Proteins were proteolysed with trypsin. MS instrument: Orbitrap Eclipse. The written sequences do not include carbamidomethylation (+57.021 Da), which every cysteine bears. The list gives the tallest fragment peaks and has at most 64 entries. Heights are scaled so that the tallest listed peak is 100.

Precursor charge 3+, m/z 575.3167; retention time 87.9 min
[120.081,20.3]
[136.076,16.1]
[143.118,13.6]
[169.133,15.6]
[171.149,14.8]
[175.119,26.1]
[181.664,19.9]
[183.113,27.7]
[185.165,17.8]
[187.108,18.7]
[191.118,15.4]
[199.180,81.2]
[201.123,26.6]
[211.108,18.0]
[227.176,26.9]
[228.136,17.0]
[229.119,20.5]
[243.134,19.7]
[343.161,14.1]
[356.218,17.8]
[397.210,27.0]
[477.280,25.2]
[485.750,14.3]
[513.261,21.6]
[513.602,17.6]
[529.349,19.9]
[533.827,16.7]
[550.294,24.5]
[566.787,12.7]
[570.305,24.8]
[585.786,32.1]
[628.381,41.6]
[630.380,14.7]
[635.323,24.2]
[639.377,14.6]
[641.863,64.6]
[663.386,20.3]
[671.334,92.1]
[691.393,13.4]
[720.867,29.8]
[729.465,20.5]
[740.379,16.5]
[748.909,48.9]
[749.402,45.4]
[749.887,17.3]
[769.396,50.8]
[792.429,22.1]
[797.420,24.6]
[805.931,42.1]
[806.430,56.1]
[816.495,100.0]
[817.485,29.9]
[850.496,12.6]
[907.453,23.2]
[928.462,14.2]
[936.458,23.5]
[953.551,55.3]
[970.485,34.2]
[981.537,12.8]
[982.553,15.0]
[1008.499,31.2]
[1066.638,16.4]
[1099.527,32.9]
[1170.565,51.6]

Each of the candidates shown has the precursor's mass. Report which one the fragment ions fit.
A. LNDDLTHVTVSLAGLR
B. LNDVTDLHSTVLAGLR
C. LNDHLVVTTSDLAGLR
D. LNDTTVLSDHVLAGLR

Candidate B.

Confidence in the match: 99%
Identified fragments: {"y1": 175.119, "y5": 529.349, "y7": 729.465, "y8": 816.495, "y9": 953.551, "y9^2": 477.280, "y10": 1066.638, "y10^2": 533.827, "y12^2": 641.863, "y13^2": 691.393, "y14^2": 748.909, "y15^2": 805.931, "b2": 228.136, "b3": 343.161, "y15-NH3^2": 797.420, "b2-NH3": 211.108, "y15^2 isotope": 806.430}
Another precursor seems to contribute: LLEVVAESDEHLLEK/3 at m/z 575.31, with b2 227.176, b3 356.218, y8 970.485, y9 1099.527, y10 1170.565